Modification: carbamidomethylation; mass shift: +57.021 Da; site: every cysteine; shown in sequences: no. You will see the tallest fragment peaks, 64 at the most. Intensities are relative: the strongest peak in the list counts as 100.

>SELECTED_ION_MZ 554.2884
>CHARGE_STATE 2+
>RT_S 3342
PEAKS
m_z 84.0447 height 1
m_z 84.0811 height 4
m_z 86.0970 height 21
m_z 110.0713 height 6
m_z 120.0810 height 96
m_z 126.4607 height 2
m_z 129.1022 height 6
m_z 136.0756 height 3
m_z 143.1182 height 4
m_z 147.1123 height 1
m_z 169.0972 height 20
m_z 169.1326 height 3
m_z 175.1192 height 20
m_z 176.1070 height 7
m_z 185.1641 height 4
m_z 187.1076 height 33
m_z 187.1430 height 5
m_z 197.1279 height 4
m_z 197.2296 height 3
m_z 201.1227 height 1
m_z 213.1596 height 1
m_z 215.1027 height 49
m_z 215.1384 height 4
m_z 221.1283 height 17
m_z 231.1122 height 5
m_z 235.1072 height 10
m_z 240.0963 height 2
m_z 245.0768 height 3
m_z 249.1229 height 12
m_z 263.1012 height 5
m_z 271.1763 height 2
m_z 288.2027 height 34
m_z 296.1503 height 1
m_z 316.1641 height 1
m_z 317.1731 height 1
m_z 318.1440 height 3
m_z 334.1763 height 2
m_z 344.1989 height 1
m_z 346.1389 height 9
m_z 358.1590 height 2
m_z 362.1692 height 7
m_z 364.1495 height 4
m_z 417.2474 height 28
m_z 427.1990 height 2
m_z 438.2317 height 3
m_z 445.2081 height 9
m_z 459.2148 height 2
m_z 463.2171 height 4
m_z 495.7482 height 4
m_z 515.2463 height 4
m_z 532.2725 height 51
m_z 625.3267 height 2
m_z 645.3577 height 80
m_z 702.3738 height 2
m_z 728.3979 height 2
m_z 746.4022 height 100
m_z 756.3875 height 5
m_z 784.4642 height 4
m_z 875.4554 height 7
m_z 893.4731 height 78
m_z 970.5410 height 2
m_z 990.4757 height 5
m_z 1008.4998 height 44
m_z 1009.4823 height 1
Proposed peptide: VN[+0.9840]FTIDEIR - 0.99
Explained intensity: 88%
Backbone bonds with an ion: 8 of 8
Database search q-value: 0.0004
Protein: Elongation factor 2 (SMACR_00852, A0A8S9A7J5)
Protein positions: 2-10
Precursor neutral mass: 1106.562 Da
Residues the ladder does not order: none
Assignments:
ion	m/z
y(1)	175.1192
y(2)	288.2027
y(3)	417.2474
y(4)	532.2725
y(5)	645.3577
y(6)	746.4022
y(7)	893.4731
y(8)	1008.4998
b(2)	215.1027
b(3)	362.1692
b(4)	463.2171
y(2)-NH3	271.1763
y(4)-NH3	515.2463
y(6)-H2O	728.3979
y(7)-H2O	875.4554
y(7)-H2O^2	438.2317
y(8)-H2O^2	495.7482
b(4)-H2O	445.2081
a(2)	187.1076
a(3)	334.1763
int. TI-CO	187.1430
int. TI-H2O	197.1279
int. TI	215.1384
int. FT-CO	221.1283
int. FT-H2O	231.1122
int. N[+0.9840]F-CO	235.1072
int. DE	245.0768
int. FT	249.1229
int. N[+0.9840]F	263.1012
int. N[+0.9840]FT-H2O	346.1389
int. IDE	358.1590
int. N[+0.9840]FT	364.1495
imm E-H2O	84.0447
imm L/I	86.0970
imm F	120.0810

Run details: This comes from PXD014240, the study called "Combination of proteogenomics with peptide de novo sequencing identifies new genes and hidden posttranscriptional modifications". The sample derives from Sordaria macrospora. Sample conditions: strain: R19027 (wild type); genotype: wild type; genome: PRJNA391581; material: mycelium; time: 7 days; medium: BMM liquid medium; method: trypsin digestion, pH 8. The proteins had been digested by trypsin.